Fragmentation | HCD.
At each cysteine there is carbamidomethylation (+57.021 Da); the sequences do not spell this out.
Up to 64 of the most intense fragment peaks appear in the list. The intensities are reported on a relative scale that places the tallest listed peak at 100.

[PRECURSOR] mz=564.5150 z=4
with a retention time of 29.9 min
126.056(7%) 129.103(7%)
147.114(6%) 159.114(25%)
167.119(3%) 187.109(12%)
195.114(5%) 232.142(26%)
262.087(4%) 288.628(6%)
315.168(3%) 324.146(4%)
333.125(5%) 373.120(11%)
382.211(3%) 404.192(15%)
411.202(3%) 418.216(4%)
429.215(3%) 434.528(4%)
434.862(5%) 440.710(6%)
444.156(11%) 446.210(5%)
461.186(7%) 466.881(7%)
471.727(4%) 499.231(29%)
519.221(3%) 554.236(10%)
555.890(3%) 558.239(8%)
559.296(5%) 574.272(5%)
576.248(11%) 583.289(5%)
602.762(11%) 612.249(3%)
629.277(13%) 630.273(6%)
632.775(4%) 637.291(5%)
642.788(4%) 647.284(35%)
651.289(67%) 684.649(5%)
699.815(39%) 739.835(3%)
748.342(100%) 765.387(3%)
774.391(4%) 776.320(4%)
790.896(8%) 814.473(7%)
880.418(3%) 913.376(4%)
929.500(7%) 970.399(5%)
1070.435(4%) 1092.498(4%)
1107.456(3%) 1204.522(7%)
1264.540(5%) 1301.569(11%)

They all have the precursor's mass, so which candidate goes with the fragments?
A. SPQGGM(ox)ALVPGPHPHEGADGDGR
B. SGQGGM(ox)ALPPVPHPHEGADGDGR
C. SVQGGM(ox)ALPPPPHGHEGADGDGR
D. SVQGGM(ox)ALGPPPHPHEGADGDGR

Option: C; peptide: SVQGGM(ox)ALPPPPHGHEGADGDGR.

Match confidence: firm, 99%
Ion assignments:
232.14	y2
404.19	y4
519.22	y5
324.15	y7++
776.32	y8
913.38	y9
970.40	y10
1107.46	y11
554.24	y11++
1204.52	y12
602.76	y12++
1301.57	y13
651.29	y13++
434.53	y13+++
699.82	y14++
466.88	y14+++
748.34	y15++
499.23	y15+++
187.11	b2
315.17	b3
429.22	b5
576.25	b6
647.28	b7
739.84	y15-NH3++
411.20	b5-H2O
558.24	b6-H2O
583.29	b7-CH4SO
629.28	b7-H2O
159.11	a2
167.12	internal-PP-CO
195.11	internal-PP
262.09	internal-GGM(ox)
333.13	internal-GGM(ox)A
434.86	y13+++ isotope